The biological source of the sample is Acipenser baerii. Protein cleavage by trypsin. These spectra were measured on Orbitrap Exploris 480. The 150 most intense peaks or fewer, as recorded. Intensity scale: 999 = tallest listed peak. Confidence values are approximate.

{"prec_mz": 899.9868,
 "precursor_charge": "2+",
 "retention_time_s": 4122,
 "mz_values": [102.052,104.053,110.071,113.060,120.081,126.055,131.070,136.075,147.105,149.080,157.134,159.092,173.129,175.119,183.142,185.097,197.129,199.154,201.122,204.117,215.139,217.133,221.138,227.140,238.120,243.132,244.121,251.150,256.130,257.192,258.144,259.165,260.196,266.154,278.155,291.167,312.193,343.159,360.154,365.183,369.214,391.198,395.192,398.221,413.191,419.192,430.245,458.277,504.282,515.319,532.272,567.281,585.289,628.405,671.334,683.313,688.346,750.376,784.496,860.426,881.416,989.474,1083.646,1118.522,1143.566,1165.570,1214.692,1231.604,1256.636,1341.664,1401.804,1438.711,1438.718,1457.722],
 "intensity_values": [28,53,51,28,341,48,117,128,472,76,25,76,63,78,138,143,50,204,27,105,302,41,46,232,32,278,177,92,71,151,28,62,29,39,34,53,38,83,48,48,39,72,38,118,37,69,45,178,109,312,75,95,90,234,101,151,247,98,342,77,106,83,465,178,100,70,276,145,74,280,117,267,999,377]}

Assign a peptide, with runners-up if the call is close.
EIVNEMGELGVLGPTIK (very high, 99%)

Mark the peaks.
M immonium 104.053
a2 215.139
GPT-18 internal 238.120
b2 243.132
GPT internal 256.130
y2 260.196
PTI internal 312.193
VNE internal 343.159
LGPT internal 369.214
y5 515.319
b5-18 567.281
b5 585.289
y6 628.405
y8 784.496
y11 1083.646
y12 1214.692
b13 1341.664
b14 1438.718

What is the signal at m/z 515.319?
mz=515.319; ion=y5; description=the last 5 residues (GPTIK), charge 1+